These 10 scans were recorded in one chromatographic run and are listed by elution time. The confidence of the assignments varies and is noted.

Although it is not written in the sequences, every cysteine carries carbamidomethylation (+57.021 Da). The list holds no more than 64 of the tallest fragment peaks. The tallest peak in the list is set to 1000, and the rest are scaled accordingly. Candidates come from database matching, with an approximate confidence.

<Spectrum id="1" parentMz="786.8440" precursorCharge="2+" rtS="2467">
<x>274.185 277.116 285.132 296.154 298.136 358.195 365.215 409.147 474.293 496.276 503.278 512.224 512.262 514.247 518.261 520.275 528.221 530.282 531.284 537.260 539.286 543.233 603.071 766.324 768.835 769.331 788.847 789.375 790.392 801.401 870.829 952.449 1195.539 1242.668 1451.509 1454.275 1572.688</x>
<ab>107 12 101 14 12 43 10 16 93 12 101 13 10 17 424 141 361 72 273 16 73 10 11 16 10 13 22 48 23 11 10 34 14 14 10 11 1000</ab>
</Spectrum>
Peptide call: EFTENYNTSENPK (90%)
Modified residues: none | Chemical formula: C67H97N17O27 | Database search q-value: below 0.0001 | Protein match: type I site-specific deoxyribonuclease (CSP5_1439, A0A1N5VN19) | Residues: 603-615 | Organism: Cuniculiplasma divulgatum
Annotated peaks: 789.375 [y_7], 952.449 [y_8 +Y], 1195.539 [y_10 +EN], 277.116 [b_2 +EF], 1572.688 [prec]

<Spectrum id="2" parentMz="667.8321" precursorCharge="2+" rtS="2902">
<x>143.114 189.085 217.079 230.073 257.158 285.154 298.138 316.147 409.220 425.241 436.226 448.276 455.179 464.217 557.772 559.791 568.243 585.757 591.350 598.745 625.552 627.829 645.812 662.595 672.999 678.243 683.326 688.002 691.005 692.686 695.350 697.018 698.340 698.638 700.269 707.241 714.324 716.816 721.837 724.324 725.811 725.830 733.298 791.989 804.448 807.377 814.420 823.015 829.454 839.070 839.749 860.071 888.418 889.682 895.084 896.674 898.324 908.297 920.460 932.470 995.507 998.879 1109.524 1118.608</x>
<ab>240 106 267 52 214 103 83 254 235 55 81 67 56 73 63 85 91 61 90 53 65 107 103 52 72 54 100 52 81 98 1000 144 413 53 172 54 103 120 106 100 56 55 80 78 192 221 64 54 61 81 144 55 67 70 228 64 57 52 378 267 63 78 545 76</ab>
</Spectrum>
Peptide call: SEVVIDETDLSK (90%)
Modified residues: none | Chemical formula: C56H95N13O24 | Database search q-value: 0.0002 | Protein match: Gamma-glutamyltransferase (CSP5_0736, A0A1N5TZ91) | Residues: 215-226 | Organism: Cuniculiplasma divulgatum
Annotated peaks: 807.377 [y_7], 920.460 [y_8 +I], 1118.608 [y_10 +VV], 559.791 [y_10 2+], 217.079 [b_2 +SE], 316.147 [b_3 +V], 298.138 [b_3-H2O], 189.085 [a_2]

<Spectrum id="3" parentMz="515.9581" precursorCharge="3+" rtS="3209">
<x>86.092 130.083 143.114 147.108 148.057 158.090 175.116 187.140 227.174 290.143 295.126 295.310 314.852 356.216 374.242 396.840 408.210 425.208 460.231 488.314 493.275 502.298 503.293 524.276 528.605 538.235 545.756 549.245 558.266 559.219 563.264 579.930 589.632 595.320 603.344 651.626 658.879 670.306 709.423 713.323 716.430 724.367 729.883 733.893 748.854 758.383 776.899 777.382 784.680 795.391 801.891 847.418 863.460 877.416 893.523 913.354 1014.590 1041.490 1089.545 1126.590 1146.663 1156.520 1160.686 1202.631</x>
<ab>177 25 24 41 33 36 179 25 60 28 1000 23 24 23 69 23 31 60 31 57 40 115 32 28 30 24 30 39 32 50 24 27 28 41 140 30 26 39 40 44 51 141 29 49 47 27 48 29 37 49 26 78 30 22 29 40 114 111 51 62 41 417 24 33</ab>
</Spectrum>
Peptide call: VDGKPVLIEAVSYR (90%)
Modified residues: none | Chemical formula: C70H116N18O21 | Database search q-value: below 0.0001
Annotated peaks: 175.116 [y_1 +R], 425.208 [y_3 +SY], 524.276 [y_4 +V], 595.320 [y_5 +A], 724.367 [y_6 +E], 1146.663 [y_10], 709.423 [b_7], 158.090 [y_1-NH3], 503.293 [b_10-NH3 2+]

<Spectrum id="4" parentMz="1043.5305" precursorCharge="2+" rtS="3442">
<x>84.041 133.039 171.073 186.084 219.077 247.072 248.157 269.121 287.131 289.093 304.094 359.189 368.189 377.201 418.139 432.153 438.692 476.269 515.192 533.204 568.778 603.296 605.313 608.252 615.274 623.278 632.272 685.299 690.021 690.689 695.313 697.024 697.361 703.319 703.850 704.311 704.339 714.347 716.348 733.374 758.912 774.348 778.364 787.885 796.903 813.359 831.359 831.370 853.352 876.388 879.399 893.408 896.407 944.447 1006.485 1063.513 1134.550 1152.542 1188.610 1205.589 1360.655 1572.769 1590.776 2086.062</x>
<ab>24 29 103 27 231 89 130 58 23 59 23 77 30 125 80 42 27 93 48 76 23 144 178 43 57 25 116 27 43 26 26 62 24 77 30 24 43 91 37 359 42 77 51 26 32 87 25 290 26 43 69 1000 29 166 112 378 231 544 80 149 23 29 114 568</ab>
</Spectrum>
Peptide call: DSPGNVSLKPLVTGICGTDR (90%)
Modified residues: only the fixed ones | Chemical formula: C87H148N26O31S | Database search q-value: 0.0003 | Protein match: Glucose 1-dehydrogenase (CSP5_0708, A0A1N5TVS6) | Residues: 25-44 | Organism: Cuniculiplasma divulgatum
Annotated peaks: 608.252 [y_5], 778.364 [y_7 +GI], 879.399 [y_8 +T], 1188.610 [y_11 +PLV], 758.912 [y_14 2+ +SLK], 703.319 [y_6-H2O], 704.311 [y_6-NH3], 2086.062 [prec]

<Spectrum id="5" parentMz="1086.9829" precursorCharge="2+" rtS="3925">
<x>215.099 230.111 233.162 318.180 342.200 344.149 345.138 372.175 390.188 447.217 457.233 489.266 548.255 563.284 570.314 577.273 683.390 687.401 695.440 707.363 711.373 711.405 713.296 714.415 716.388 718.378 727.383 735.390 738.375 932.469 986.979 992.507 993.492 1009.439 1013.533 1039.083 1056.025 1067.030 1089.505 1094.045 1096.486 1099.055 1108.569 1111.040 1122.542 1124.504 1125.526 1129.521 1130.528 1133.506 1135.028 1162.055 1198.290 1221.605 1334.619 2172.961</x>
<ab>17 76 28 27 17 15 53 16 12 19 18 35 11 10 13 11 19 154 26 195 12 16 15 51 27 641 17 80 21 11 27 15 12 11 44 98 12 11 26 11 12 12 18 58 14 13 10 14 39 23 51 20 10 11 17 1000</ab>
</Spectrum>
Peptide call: MYEDNGEIVIEADMPGFDK (60%) or something unlisted (40%)
Annotated peaks: 563.284 [y_5], 1009.439 [y_9], 1221.605 [y_11 +VI]

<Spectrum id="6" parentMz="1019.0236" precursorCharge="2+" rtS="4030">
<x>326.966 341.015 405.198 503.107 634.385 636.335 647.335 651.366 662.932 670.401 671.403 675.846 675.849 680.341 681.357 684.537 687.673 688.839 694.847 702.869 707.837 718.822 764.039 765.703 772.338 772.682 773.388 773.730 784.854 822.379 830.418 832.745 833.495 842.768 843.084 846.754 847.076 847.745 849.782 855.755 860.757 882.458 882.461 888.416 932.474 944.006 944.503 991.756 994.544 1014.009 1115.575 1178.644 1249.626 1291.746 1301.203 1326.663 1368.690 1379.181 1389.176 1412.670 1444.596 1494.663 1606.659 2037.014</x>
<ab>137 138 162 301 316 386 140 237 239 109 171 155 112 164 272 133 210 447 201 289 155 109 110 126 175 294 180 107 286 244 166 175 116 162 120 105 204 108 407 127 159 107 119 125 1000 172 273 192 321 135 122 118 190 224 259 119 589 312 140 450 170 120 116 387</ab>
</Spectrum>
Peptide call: DSSDNAGVLYAEGTVLALNK (60%) or something unlisted (40%)
Annotated peaks: 1178.644 [y_11], 1291.746 [y_12 +L], 2037.014 [prec]

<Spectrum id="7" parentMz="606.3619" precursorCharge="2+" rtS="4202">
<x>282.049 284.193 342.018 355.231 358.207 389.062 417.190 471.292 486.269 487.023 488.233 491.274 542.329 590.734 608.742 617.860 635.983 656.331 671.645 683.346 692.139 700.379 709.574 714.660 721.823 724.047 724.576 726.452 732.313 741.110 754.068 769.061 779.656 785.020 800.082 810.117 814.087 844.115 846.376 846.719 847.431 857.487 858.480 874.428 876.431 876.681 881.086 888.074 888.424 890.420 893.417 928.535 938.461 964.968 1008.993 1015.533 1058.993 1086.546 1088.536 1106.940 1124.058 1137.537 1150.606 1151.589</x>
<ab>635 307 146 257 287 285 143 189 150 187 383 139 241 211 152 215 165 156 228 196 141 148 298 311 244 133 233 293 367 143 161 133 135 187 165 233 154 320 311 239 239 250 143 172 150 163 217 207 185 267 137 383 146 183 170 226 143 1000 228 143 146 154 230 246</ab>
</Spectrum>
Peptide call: GIIAMALALNPK (99%)
Modified residues: none | Chemical formula: C55H98N14O14S | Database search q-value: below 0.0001
Annotated peaks: 358.207 [y_3 +NPK], 471.292 [y_4 +L], 542.329 [y_5 +A], 726.452 [y_7 +AL], 857.487 [y_8 +M], 928.535 [y_9 +A], 284.193 [b_3 +GII], 355.231 [b_4 +A], 486.269 [b_5 +M]

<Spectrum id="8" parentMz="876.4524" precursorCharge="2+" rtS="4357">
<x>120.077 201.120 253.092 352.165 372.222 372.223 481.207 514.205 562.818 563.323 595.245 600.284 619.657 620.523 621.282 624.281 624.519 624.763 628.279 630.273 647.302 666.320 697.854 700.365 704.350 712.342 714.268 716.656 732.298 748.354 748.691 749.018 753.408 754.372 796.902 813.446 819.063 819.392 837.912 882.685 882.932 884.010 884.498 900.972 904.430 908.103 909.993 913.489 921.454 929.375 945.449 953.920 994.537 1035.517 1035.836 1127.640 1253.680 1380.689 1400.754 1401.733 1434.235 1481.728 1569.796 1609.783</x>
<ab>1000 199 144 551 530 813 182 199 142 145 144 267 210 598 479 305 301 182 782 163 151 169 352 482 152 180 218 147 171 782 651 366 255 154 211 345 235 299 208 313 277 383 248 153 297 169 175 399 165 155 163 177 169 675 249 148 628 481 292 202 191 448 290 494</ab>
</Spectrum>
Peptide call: GFFFEPTLIDNVPQK (90%)
Modified residues: none | Chemical formula: C84H122N18O23 | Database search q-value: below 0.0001
Annotated peaks: 372.223 [y_3 +PQK], 700.365 [y_6 +DNV], 813.446 [y_7 +I], 562.818 [y_10 2+ +PTL], 1253.680 [y_11 +E], 1400.754 [y_12 +F], 352.165 [b_3 +GFF], 628.279 [b_5 +FE], 1380.689 [b_12], 921.454 [b_8-H2O], 600.284 [a_5], 563.323 [y_10 2+ 13C]

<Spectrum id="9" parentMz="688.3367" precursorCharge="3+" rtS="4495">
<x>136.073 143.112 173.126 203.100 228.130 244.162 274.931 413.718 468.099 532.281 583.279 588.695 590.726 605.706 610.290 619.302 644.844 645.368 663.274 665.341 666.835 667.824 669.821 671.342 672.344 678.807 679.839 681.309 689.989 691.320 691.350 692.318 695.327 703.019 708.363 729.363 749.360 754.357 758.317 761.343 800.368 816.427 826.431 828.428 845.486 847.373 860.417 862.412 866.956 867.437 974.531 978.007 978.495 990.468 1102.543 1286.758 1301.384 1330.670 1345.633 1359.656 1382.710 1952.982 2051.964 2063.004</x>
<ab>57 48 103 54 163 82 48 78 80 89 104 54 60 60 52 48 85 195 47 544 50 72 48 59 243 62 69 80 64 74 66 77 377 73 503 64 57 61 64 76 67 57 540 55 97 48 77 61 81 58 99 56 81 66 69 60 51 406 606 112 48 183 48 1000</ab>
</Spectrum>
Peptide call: GNEMTEILTTFPELQDPK (90%)
Modified residues: none | Chemical formula: C90H143N21O32S | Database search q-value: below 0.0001 | Protein match: A-type ATP synthase subunit A (atpA, A0A1N5S1F9) | Residues: 260-277 | Organism: Cuniculiplasma divulgatum
Annotated peaks: 244.162 [y_2 +PK], 729.363 [y_6], 826.431 [y_7 +P], 413.718 [y_7 2+], 644.844 [y_11 2+], 816.427 [y_14 2+ +TEI], 758.317 [b_7-NH3], 2063.004 [prec]

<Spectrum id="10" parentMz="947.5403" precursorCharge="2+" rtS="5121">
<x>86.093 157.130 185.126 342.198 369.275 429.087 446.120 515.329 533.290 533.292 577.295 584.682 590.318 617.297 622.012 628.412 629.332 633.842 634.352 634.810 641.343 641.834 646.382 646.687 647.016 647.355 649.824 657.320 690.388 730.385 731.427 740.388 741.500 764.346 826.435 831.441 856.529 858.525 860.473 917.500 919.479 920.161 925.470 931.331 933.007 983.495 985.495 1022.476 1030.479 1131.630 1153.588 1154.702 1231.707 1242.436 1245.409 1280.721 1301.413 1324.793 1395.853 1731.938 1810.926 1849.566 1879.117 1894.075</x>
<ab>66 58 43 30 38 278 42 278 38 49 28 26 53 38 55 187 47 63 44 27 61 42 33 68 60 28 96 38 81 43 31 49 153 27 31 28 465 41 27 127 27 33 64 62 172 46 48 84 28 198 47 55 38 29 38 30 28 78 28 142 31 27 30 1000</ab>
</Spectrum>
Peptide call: ALAENAGINAIDILINLR (99%)
Modified residues: none | Chemical formula: C83H144N24O26 | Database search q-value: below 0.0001
Annotated peaks: 515.329 [y_4], 628.412 [y_5 +L], 741.500 [y_6 +I], 856.529 [y_7 +D], 1154.702 [y_10 +NAI], 1324.793 [y_12 +GI], 1395.853 [y_13 +A], 185.126 [b_2 +AL], 740.388 [b_8], 925.470 [b_10 +NA], 1153.588 [b_12 +ID], 1894.075 [prec]

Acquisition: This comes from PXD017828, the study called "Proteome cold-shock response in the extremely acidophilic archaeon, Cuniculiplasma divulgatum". Sample source (organism): Cuniculiplasma divulgatum. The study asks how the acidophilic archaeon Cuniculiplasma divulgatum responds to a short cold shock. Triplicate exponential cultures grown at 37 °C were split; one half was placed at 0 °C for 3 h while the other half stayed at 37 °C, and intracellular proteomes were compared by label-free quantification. Recorded for this sample: strain: S5 (JCM 30642T); material: cells; medium: modified DSMZ medium 88. Protease: trypsin.